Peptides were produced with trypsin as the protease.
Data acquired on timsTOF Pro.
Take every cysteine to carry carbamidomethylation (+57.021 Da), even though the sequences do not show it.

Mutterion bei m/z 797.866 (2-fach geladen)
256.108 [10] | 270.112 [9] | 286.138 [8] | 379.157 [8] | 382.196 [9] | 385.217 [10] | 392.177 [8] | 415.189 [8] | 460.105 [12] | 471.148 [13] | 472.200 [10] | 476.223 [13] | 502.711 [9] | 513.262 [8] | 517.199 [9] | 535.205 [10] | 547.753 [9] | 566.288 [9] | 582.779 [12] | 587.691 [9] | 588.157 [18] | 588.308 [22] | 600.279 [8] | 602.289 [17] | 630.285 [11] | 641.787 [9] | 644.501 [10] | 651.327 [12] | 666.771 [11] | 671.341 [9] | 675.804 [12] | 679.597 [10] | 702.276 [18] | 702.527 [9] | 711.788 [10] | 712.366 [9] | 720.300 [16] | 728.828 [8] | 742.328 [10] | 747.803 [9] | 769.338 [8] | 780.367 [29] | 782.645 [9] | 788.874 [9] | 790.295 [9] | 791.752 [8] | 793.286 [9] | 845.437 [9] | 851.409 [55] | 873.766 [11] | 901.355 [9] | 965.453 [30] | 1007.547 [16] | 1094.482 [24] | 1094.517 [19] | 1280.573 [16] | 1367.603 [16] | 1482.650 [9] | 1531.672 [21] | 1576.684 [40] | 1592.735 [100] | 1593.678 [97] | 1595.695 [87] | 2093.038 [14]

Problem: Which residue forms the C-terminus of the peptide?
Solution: K = lysine.

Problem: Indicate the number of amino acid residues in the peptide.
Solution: The peptide is 13 residues long.

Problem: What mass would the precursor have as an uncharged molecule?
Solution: The expression (m/z − 1.00728) × 2 evaluates to 1593.717 Da.

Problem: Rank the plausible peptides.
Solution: INSWENAEDFLEK
Probability: 99%

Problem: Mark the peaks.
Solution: int NSWE = 517.199, y9^2 = 547.753, a5 = 602.289, b5 = 630.285, y5 = 651.327, y6 = 780.367, y7 = 851.409, y8 = 965.453, y10 = 1280.573, y11 = 1367.603